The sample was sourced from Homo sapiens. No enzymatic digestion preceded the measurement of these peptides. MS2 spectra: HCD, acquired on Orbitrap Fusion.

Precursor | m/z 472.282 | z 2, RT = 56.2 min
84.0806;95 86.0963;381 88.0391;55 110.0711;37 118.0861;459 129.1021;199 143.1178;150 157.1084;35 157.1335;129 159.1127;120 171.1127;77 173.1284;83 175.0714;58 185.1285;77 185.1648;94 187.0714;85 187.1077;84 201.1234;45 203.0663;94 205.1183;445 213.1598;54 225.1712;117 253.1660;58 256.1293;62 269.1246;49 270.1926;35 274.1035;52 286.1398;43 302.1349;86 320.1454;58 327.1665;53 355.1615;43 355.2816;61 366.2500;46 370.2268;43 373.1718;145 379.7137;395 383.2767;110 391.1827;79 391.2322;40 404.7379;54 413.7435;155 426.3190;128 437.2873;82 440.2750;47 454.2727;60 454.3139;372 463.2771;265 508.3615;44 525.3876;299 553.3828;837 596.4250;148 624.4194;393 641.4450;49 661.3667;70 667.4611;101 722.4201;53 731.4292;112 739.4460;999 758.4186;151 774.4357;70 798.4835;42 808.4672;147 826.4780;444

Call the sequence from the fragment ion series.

Precursor (2+) at m/z 472.282: neutral mass 942.549 Da.

y-ion ladder, read starting at the C-terminus, from H2O plus a proton (19.018):
y1 118.0861: +99.0683 = V
y2 205.1183: +87.0322 = S
y3 320.1454: +115.0271 = D
y4 391.1827: +71.0373 = A
MH+ - last y ion: 552.37 = residues left unassigned

From the N-terminus, the b series, with one proton (1.007) as its origin:
b2 270.1926: +269.1853 = tentatively L/I + R, order unknown
b3 383.2767: +113.0841 = L/I
b4 454.3139: +71.0372 = A
b5 553.3828: +99.0689 = V
b6 624.4194: +71.0366 = A
b7 739.4460: +115.0266 = D
b8 826.4780: +87.0320 = S
Final b -> MH+ less water: 99.07 = V

Sequence with mass gaps: [269.1853]LAVADSV. L stands for leucine or isoleucine, which have the same mass.

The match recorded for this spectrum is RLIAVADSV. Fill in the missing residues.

- RL: calculated 269.185, observed 269.1853
Total: 942.550 Da calculated, 942.549 Da from the precursor.

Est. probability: 99%
Peak identities: 86.10 (immonium L/I), 88.04 (immonium D), 118.09 (y1), 143.12 (int. AV-CO), 157.13 (int. IA-CO), 171.11 (int. AV), 175.07 (int. DS-CO), 185.13 (int. IA), 187.07 (int. AD), 187.11 (y2-H2O), 203.07 (int. DS), 205.12 (y2), 253.17 (b2-NH3), 270.19 (b2), 274.10 (int. ADS), 286.14 (int. VAD), 302.13 (y3-H2O), 320.15 (y3), 355.28 (a3), 366.25 (b3-NH3), 370.23 (b7(2+)), 373.17 (y4-H2O), 383.28 (b3), 391.18 (y4), 404.74 (b8-H2O(2+)), 413.74 (b8(2+)), 426.32 (a4), 437.29 (b4-NH3), 454.31 (b4), 463.28 (precursor-H2O(2+)), 525.39 (a5), 553.38 (b5), 596.43 (a6), 624.42 (b6), 722.42 (b7-NH3), 739.45 (b7), 798.48 (a8), 808.47 (b8-H2O), 826.48 (b8)